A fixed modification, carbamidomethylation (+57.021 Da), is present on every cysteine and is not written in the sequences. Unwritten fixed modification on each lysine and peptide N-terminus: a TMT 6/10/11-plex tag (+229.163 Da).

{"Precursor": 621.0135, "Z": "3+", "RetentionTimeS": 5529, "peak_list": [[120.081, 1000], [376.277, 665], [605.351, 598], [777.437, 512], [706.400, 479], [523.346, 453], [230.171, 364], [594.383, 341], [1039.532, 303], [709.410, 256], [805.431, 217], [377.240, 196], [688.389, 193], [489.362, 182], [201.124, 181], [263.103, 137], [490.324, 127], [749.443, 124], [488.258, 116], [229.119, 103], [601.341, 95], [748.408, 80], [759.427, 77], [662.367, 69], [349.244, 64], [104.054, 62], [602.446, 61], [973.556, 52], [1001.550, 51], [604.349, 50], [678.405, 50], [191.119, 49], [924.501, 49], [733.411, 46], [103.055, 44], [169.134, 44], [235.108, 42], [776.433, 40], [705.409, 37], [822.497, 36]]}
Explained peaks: 376.277 y1 +K; 523.346 y2 +F; 594.383 y3 +A; 709.410 y4 +D; 822.497 y5 +L; 377.240 b1 +F; 490.324 b2 +L; 605.351 b3 +D; 706.400 b4 +T; 777.437 b5 +A; 924.501 b6 +F; 1039.532 b7 +D; 688.389 b4-H2O; 759.427 b5-H2O; 349.244 a1; 678.405 a4; 749.443 a5; 201.124 internal LD-CO; 229.119 internal LD; 235.108 internal FD-CO; 263.103 internal FD; 120.081 immonium F; 230.171 whole tag
Peptide: FLDTAFDLDAFK
Assignment confidence: 0.99
Runners-up: none
Modified residues: only the fixed ones
Chemical formula: C83[13C]8H135N15[15N]2O24
Share of listed intensity explained: 83%
Bond coverage: 11 of 11
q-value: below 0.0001
Protein: 2-oxoglutarate dehydrogenase complex component E1 (Ogdh, Q60597)
Residues: 1009-1020
Taxon: Mus musculus
Observed mass: 1860.019 Da
Order not fixed by the main ion series: none
Likely co-fragmented peptide: EEIFGPVMQILK/3 at m/z 621.37, with 488.258 b2; 489.362 y2; 601.341 b3; 602.446 y3; 748.408 b4; 805.431 b5; 1001.550 b7

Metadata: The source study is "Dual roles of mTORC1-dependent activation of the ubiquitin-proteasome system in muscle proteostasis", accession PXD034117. The origin of the sample is Mus musculus. Proteins were proteolysed with trypsin. These spectra were measured on Q Exactive HF.